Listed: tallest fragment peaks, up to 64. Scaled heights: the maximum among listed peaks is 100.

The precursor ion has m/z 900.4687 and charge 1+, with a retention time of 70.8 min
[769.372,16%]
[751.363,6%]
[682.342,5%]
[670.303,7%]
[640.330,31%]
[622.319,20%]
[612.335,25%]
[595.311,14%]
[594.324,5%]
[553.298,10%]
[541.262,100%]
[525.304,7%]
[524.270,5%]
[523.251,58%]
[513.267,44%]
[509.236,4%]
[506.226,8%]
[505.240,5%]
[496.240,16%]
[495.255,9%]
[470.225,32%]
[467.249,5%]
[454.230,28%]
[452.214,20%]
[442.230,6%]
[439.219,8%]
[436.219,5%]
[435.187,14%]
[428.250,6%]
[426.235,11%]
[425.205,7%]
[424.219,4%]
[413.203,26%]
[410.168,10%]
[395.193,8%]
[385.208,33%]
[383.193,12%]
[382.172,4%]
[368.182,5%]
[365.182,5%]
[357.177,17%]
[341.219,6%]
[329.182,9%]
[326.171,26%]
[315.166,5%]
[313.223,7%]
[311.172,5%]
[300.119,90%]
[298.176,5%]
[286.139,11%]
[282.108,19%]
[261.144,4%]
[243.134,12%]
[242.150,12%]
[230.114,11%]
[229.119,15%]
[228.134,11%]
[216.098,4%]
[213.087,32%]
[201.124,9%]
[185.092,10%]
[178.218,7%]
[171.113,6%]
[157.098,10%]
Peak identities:
- y(2), 261.144
- b(2), 185.092
- b(3), 300.119
- b(4), 413.203
- b(5), 470.225
- b(6), 541.262
- b(7), 640.330
- b(8), 769.372
- y(2)-18, 243.134
- b(4)-18, 395.193
- b(5)-18, 452.214
- b(6)-18, 523.251
- b(7)-18, 622.319
- b(8)-18, 751.363
- a(2), 157.098
- a(4), 385.208
- a(5), 442.230
- a(6), 513.267
- a(7), 612.335
- int. LG, 171.113
- int. DL-28, 201.124
- int. PD, 213.087
- int. GAV, 228.134
- int. DL, 229.119
- int. LGA, 242.150
- int. DLG, 286.139
- int. PDL, 326.171
- int. LGAV, 341.219
- int. DLGA, 357.177
- int. PDLG, 383.193
- int. PDLGA, 454.230
- int. PDLGAV, 553.298
Putative peptide: SPDLGAVEL
Match confidence: 0.99
Next best: -
Monoisotopic mass: 899.4600 Da; Mass error: +1.6 ppm; Intensity explained: 76%; Backbone bonds with an ion: 7 of 8; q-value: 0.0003; Protein: Serine/threonine-protein kinase N1 (PKN1, Q16512); Species: Homo sapiens; Observed mass: 899.461 Da

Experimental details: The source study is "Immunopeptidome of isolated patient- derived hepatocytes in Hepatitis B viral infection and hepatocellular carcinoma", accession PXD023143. The sample comes from Homo sapiens. Digestion: none; peptides measured without protease treatment. The spectra come from Orbitrap Fusion Lumos, and fragmentation was by HCD.